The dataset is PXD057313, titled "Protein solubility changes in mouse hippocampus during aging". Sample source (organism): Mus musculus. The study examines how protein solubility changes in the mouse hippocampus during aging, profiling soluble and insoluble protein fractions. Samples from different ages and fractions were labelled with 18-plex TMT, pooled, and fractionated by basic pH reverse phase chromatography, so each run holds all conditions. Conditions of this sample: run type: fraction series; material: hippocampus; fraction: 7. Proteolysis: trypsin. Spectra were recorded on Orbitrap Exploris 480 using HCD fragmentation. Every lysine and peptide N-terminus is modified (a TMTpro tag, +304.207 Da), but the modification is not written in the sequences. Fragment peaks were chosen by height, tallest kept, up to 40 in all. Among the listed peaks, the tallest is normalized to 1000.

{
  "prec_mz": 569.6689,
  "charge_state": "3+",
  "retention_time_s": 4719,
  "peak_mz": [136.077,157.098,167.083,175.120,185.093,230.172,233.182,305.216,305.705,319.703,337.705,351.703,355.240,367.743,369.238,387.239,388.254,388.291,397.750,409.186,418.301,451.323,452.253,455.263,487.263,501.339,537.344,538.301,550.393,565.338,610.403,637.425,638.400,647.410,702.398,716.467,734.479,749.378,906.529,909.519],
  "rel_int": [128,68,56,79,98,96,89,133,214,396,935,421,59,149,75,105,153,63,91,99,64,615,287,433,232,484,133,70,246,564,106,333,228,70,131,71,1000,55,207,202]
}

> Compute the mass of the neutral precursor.
The expression (m/z − 1.00728) × 3 evaluates to 1705.985 Da.

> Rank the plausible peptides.
M[Oxidation]LHVGDPSVK (high, 99%)

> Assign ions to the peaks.
int(VG): 157.098
int(PS-H2O): 167.083
int(PS): 185.093
tag ion: 305.216
b3(2+): 351.703
y4(2+): 367.743
int(HVGD): 409.186
y1: 451.323
b1: 452.253
b6(2+): 487.263
b2-CH4SO: 501.339
a2: 537.344
y2: 550.393
b2: 565.338
y3: 637.425
b3-CH4SO: 638.400
b3: 702.398
y4-H2O: 716.467
y4: 734.479
y6: 906.529
b6-CH4SO: 909.519

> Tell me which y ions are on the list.
y1, y2, y3, y4 and y6.

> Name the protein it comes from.
Plakophilin-2 (Pkp2, Q9CQ73), residues 651 to 660.

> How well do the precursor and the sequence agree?
Error +9.7 ppm vs. calculated m/z 569.6634.